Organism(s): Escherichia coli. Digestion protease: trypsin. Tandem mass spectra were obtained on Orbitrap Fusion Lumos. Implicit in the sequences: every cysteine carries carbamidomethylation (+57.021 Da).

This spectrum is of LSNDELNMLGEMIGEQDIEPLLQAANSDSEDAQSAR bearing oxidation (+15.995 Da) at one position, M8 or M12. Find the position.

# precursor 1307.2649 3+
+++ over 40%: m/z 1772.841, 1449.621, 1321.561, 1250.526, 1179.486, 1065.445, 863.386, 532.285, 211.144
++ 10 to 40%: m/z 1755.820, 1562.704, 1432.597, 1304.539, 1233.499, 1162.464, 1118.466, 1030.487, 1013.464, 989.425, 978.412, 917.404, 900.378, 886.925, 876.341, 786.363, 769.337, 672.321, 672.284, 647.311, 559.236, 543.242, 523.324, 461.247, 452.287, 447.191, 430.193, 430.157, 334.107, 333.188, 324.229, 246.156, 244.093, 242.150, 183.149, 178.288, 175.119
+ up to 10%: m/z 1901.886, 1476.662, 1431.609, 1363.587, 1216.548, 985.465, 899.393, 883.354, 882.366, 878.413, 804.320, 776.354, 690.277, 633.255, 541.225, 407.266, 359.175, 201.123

LSNDELNMLGEM[Oxidation]IGEQDIEPLLQAANSDSEDAQSAR, modified at M12. The assignment to M12 agrees with b8 at 917.404, b9 at 1030.487 and b11 at 1216.548, while the assignment to M8 does not.

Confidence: 99%
Annotated peaks: 1321.56: y13, 1250.53: y12, 1179.49: y11, 863.39: y8, 532.29: y5, 1449.62: y14, 1065.45: y10, 1772.84: y17, 211.14: int(PL), 333.19: y3, 978.41: y9, 1432.60: y14-17, 183.15: int(PL-28), 1562.70: y15, 647.31: y6, 452.29: int(PLLQ), 886.93: y17(2+), 917.40: b8, 175.12: y1, 324.23: int(PLL), 461.25: y4, 447.19: int(LGEM[Oxidation]), 523.32: int(PLLQA), 900.38: b8-17, 559.24: b5, 430.16: int(GEQD), 1030.49: b9, 1233.50: y12-17, 1162.46: y11-17, 334.11: int(GEM[Oxidation]), 1304.54: y13-17, 769.34: b7-17, 246.16: y2, 1013.46: b9-17, 242.15: int(LQ), 244.09: int(QD), 786.36: b7, 430.19: b4, 672.32: b6, 1755.82: y17-17, 1901.89: y18, 776.35: y7, 541.23: b5-18, 899.39: b8-18, 1431.61: y14-18, 1363.59: b12, 201.12: b2, 1476.66: b13, 359.18: int(LNM), 878.41: y17-17(2+), 1216.55: b11